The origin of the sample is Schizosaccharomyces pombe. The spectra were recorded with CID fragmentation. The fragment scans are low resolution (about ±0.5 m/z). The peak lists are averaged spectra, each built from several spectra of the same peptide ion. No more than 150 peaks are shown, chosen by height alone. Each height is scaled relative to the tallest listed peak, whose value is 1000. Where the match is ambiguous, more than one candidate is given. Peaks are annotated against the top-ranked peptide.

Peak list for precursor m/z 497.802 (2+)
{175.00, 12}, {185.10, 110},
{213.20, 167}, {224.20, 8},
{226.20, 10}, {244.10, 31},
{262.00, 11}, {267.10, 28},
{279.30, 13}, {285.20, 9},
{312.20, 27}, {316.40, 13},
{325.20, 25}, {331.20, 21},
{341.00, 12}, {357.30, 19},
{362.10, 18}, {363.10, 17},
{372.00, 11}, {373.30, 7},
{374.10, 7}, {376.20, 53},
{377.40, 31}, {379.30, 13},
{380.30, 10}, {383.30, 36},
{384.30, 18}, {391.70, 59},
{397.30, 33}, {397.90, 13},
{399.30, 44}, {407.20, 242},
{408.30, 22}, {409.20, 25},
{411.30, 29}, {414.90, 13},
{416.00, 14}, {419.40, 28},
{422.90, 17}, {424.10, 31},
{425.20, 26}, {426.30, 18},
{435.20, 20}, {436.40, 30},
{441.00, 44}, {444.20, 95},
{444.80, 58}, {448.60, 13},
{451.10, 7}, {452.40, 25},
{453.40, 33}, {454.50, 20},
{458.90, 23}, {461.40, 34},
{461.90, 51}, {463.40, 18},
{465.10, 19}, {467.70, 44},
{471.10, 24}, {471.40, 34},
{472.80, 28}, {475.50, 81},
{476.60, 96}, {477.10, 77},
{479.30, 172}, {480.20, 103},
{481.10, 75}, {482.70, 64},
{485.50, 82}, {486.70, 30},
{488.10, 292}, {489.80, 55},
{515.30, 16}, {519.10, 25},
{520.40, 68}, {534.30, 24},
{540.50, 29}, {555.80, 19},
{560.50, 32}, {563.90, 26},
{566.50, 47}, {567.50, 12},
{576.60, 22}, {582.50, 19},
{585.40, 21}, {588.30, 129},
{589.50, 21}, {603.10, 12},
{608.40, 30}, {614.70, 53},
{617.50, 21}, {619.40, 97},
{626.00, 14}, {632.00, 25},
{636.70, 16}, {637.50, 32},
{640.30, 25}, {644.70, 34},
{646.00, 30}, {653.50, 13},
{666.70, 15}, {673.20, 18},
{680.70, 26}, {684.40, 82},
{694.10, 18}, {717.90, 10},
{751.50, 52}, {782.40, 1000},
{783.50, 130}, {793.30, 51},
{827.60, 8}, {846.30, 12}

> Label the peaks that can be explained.
244.10: y2 | 407.20: y3 | 520.40: y4 | 619.40: y5 | 782.40: y6 | 213.20: b2 | 376.20: b3 | 588.30: b5 | 751.50: b6 | 185.10: a2 | 408.30: y3 M+1 | 783.50: y6 M+1

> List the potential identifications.
LVYVLYPK (99%)

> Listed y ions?
y2, y3, y4, y5 and y6.

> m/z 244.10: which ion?
At m/z 244.10: y2, corresponding to the last 2 residues (PK), charge 1+.

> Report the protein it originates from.
Protein YIP4 (SPAC644.13c, Q9P6P8), residues 76 to 83.

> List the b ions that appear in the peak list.
b2, b3, b5 and b6.